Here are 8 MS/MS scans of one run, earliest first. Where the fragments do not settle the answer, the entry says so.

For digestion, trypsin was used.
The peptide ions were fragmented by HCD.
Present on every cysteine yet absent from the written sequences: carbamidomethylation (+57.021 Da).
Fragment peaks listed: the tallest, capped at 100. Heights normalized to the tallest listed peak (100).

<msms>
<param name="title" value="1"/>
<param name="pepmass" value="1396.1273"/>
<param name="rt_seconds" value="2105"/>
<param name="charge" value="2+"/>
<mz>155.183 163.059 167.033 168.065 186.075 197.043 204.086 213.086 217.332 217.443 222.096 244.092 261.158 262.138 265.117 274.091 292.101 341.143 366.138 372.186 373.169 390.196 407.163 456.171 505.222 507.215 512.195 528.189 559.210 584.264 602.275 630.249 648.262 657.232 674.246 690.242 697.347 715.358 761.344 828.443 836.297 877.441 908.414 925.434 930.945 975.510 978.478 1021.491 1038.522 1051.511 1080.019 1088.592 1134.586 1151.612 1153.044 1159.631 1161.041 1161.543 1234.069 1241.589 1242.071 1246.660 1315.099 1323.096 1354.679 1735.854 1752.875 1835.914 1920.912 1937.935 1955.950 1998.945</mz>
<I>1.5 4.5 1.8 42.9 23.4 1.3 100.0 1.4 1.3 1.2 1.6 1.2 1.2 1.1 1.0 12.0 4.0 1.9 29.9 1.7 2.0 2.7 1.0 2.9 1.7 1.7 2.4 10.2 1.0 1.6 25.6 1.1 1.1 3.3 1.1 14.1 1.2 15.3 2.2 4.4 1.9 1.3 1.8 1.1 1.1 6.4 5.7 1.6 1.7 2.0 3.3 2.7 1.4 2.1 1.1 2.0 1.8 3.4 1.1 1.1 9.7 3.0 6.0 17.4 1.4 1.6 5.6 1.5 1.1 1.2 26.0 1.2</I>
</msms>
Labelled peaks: y2 = 262.138, y3 = 390.196, y4 = 505.222, y5 = 602.275, y6 = 715.358, y7 = 828.443, y8 = 975.510, y9 = 1088.592, y10 = 1159.631, y11 = 1246.660, b2 = 265.117, b5 = 507.215, b9 = 925.434, b10 = 1038.522, b11 = 1151.612, y3-H2O = 372.186, y3-NH3 = 373.169, y5-H2O = 584.264, y6-H2O = 697.347, b7-NH3 = 648.262, b8-NH3 = 761.344, b9-NH3 = 908.414, b10-NH3 = 1021.491, b11-NH3 = 1134.586, HexNAc-2H2O = 168.065, HexNAc-H2O = 186.075, HexNAc = 204.086, HexHexNAc = 366.138, HexHexNAcFuc = 512.195, Hex2HexNAc = 528.189, Y1^2 = 978.478, Y1+Fuc^2 = 1051.511, Y2^2 = 1080.019, Y2+Fuc^2 = 1153.044, Y3^2 = 1161.041, Y4^2 = 1242.071, Y5^2 = 1323.096, Y0 = 1752.875, Y1 = 1955.950, internal-PD = 213.086, internal-DQ = 244.092, internal-LF = 261.158, internal-PDQ = 341.143, internal-PDQD = 456.171, Y3^2+i = 1161.543
Putative peptide: YTGNASALFILPDQDK with an N-glycan of about 1038 Da, composition not settled
Assignment confidence: very likely

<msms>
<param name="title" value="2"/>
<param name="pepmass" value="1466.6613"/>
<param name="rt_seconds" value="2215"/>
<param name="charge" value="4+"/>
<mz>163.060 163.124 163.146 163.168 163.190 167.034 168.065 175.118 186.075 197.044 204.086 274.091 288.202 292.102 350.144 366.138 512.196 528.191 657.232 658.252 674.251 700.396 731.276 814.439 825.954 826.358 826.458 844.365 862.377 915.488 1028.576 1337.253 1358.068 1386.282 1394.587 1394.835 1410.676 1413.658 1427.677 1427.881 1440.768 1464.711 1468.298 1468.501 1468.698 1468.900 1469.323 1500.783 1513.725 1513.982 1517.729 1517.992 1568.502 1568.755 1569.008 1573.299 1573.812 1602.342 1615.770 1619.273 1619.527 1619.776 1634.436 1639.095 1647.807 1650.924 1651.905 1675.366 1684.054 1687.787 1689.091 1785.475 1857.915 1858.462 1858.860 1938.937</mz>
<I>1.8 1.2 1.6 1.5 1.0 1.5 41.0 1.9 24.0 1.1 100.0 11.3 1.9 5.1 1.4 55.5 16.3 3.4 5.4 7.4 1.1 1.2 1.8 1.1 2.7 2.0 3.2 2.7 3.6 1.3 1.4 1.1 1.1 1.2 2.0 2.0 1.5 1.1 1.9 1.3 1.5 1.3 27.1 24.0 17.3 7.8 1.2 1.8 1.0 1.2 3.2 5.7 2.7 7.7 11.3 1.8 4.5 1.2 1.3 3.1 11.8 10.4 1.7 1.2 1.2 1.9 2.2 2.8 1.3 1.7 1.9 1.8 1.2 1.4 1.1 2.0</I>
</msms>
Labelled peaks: none made
Putative peptide: unknown

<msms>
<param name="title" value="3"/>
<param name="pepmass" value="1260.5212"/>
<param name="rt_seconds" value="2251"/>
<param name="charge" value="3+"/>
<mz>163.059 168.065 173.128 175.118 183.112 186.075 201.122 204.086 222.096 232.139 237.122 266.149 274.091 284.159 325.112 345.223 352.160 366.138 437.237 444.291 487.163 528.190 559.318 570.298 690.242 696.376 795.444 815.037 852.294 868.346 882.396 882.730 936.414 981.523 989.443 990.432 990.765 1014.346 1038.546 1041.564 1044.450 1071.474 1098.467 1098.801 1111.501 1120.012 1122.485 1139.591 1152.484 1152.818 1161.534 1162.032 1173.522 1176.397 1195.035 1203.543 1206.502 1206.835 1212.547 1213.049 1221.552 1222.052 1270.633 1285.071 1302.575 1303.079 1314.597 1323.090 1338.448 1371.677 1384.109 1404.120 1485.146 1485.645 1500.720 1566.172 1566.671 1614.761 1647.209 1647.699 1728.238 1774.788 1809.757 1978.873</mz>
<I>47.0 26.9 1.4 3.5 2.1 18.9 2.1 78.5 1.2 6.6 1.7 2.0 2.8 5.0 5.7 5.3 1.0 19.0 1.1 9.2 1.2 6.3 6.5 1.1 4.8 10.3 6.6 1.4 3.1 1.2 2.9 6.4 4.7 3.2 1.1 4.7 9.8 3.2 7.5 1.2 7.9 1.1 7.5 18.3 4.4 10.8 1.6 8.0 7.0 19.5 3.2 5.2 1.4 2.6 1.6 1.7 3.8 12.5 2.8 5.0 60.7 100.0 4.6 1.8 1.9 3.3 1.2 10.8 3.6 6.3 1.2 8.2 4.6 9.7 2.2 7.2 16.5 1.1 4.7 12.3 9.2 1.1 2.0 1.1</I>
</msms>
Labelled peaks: y1 = 175.118, y2 = 232.139, y3 = 345.223, y4 = 444.291, y5 = 559.318, y6 = 696.376, y7 = 795.444, y8 = 981.523, y9 = 1038.546, y10 = 1139.591, y10^2 = 570.298, y11 = 1270.633, y12 = 1371.677, y13 = 1500.720, y14 = 1614.761, y15 = 1774.788, b2 = 201.122, b7 = 868.346, b2-H2O = 183.112, b3-H2O = 284.159, a2 = 173.128, HexNAc-2H2O = 168.065, HexNAc-H2O = 186.075, HexNAc = 204.086, HexHexNAc = 366.138, Hex2HexNAc = 528.190, Y2^3 = 882.396, Y3^3 = 936.414, Y4^3 = 990.432, Y5^3 = 1044.450, Y0^2 = 1120.012, Y1^2 = 1221.552, Y2^2 = 1323.090, Y3^2 = 1404.120, Y4^2 = 1485.146, Y5^2 = 1566.172, internal-VHD = 352.160, Y2^3+i = 882.730, Y4^3+i = 990.765, Y1^2+i = 1222.052, Y4^2+i = 1485.645, Y5^2+i = 1566.671
Putative peptide: VTTYCN[Glycan:HexNAc2Hex7]ETMTGWVHDVLGR
Assignment confidence: very likely
Mass error: -1.7 ppm | Backbone bonds with an ion: 16 of 18 | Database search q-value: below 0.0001

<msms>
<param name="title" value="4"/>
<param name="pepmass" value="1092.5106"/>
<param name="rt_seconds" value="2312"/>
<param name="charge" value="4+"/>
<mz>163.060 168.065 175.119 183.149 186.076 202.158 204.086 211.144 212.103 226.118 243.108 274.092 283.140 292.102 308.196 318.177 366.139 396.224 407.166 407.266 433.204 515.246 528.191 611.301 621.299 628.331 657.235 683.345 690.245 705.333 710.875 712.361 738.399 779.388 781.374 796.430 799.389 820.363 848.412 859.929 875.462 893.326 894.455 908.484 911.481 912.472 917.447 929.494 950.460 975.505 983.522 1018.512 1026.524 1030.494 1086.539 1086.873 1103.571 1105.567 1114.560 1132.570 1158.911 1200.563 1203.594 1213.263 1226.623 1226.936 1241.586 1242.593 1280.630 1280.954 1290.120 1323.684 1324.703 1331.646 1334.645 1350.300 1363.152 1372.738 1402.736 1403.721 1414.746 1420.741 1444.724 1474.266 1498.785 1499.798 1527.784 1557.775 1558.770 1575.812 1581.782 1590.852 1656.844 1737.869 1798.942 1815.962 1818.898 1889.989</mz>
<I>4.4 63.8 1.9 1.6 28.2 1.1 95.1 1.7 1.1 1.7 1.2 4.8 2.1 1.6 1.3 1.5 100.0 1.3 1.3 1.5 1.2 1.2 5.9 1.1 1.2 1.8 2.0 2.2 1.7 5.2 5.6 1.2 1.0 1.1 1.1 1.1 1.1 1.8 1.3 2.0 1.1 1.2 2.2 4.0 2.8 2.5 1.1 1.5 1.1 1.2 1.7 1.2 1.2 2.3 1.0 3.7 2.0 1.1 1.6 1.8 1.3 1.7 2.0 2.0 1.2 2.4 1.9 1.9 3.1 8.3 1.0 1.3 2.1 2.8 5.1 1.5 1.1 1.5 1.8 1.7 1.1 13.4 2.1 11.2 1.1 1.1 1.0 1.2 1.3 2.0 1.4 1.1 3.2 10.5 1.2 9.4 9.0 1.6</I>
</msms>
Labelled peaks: y3 = 318.177, y4 = 433.204, y6 = 683.345, y7 = 796.430, y9 = 1026.524, y12 = 1323.684, y13 = 1420.741, y13^2 = 710.875, y15 = 1590.852, y17 = 1815.962, y17^2 = 908.484, b5 = 515.246, b6 = 628.331, b9 = 929.494, b13 = 1324.703, y13-H2O = 1402.736, y13-NH3 = 1403.721, y17-NH3 = 1798.942, b6-NH3 = 611.301, b8-NH3 = 799.389, b9-H2O = 911.481, b9-NH3 = 912.472, HexNAc-2H2O = 168.065, HexNAc-H2O = 186.076, HexNAc = 204.086, HexHexNAc = 366.139, Hex2HexNAc = 528.191, Y4^3 = 1158.911, Y0^2 = 1372.738, Y1^2 = 1474.266, Y2^2 = 1575.812, Y3^2 = 1656.844, Y4^2 = 1737.869, Y5^2 = 1818.898, internal-IP-CO = 183.149, internal-IP = 211.144, internal-PQ = 226.118, internal-PQG = 283.140, internal-LPP = 308.196, internal-IPQG = 396.224
Putative peptide: IADTNITSIPQGLPPSLTELHLDGNK plus an N-glycan near 1623 Da; its composition is open
Assignment confidence: very likely

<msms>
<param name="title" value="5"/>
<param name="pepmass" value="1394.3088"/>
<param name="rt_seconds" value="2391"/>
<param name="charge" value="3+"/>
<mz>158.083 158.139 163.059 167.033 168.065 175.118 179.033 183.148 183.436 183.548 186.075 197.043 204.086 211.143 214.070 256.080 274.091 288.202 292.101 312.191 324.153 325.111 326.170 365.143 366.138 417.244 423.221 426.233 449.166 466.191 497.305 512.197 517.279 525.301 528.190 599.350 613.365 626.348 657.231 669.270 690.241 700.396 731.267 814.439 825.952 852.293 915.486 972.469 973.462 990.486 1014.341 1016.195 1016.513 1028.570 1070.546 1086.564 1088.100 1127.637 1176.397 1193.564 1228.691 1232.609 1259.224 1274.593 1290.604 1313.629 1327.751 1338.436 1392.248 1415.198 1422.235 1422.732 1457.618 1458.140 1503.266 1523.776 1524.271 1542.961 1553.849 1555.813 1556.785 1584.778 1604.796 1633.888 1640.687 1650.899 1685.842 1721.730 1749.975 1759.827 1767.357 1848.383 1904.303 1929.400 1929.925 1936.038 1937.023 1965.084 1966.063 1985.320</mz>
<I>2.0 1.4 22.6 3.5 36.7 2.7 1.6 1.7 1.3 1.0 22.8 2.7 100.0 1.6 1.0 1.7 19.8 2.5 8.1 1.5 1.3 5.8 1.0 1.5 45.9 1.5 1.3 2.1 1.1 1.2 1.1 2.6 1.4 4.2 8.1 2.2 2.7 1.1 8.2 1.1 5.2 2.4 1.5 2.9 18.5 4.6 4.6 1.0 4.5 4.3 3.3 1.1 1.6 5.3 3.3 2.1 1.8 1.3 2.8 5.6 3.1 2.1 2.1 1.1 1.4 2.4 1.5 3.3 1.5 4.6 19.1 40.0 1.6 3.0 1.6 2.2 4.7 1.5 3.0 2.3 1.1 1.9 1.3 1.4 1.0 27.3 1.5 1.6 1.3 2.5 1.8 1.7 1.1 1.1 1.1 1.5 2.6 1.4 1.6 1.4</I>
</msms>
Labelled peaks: y1 = 175.118, y2 = 288.202, y3 = 417.244, y5 = 613.365, y6 = 700.396, y7 = 814.439, y8 = 915.486, y9 = 1028.570, y10 = 1127.637, y11 = 1228.691, y12 = 1327.751, y14 = 1553.849, y15 = 1650.899, y15^2 = 825.952, y16 = 1749.975, y20^2 = 1088.100, b3 = 365.143, b4 = 466.191, b9 = 990.486, b12 = 1313.629, b4-NH3 = 449.166, b9-H2O = 972.469, b9-NH3 = 973.462, HexNAc-2H2O = 168.065, HexNAc-H2O = 186.075, HexNAc = 204.086, HexHexNAc = 366.138, Hex2HexNAc = 528.190, Y1^2 = 1422.235, Y2^2 = 1523.776, Y3^2 = 1604.796, internal-PI-CO = 183.148, internal-PI = 211.143, internal-TPI = 312.191, internal-PPE = 324.153, internal-PEV = 326.170, internal-VPPE = 423.221, internal-PITN = 426.233, internal-PITNV = 525.301, Y1^2+i = 1422.732, Y2^2+i = 1524.271
Putative peptide: SNYTPITNVPPEVTVLTNSPVELR, glycosylated (about 1541 Da of glycan, composition uncertain)
Assignment confidence: very likely

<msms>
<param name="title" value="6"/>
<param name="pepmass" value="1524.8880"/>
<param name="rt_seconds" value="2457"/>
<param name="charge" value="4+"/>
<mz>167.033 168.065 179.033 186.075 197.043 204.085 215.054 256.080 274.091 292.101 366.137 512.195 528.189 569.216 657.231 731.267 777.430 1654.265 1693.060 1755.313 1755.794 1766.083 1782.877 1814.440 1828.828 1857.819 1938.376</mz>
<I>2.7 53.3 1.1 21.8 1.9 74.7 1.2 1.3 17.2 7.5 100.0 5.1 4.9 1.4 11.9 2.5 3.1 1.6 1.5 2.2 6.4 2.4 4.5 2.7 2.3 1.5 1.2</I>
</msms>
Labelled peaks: none made
Putative peptide: unassigned

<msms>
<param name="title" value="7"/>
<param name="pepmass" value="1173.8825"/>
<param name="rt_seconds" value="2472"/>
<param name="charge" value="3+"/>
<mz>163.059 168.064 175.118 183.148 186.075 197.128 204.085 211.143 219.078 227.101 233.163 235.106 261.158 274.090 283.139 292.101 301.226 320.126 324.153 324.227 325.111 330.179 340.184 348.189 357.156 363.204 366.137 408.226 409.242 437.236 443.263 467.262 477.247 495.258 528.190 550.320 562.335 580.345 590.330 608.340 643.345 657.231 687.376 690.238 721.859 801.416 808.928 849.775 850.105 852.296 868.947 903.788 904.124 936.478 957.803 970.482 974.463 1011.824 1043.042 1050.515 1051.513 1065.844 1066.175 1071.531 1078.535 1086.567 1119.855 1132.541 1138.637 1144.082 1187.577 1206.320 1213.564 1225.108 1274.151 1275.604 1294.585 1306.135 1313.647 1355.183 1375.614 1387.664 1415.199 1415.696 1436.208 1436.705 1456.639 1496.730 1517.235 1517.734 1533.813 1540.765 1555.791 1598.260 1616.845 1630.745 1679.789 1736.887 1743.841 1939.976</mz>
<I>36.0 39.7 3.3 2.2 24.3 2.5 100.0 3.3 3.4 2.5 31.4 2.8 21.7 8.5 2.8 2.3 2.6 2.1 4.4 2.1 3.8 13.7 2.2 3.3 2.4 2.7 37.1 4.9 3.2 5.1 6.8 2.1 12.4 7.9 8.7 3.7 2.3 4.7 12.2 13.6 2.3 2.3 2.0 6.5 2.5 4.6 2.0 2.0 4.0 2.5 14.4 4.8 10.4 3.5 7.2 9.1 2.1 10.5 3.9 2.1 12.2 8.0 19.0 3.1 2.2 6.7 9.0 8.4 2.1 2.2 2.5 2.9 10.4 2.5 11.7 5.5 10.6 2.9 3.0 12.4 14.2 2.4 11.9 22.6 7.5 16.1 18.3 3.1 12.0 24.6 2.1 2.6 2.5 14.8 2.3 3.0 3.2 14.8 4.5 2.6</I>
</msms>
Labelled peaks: y9 = 974.463, y10 = 1071.531, y15 = 1540.765, b2 = 219.078, b3 = 320.126, b6 = 643.345, b10 = 1086.567, b15 = 1555.791, HexNAc-2H2O = 168.064, HexNAc-H2O = 186.075, HexNAc = 204.085, HexHexNAc = 366.137, Hex2HexNAc = 528.190, Y0^2 = 1313.647, Y1^2 = 1415.199, internal-PQG = 283.139, internal-PLL = 324.227, internal-PMQ = 357.156, Y1^2+i = 1415.696
Putative peptide: M[Oxidation]ATPLLMQALPMGALPQGPMQNATK carrying about 892 Da of N-glycan of unsettled composition, taking the precursor as the M+1 isotope peak
Assignment confidence: very likely

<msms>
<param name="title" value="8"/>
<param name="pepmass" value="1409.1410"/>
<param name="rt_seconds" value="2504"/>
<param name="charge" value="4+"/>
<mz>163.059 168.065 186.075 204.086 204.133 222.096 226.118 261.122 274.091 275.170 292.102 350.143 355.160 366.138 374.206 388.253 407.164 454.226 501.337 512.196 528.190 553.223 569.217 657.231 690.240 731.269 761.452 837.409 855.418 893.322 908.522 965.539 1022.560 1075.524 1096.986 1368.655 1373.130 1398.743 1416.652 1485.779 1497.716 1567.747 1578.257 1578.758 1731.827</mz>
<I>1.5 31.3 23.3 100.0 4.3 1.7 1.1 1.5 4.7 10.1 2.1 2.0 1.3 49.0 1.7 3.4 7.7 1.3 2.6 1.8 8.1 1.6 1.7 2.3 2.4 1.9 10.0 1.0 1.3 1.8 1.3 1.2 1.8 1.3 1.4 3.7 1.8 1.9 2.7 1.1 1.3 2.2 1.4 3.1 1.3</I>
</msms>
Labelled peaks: none made
Putative peptide: unidentified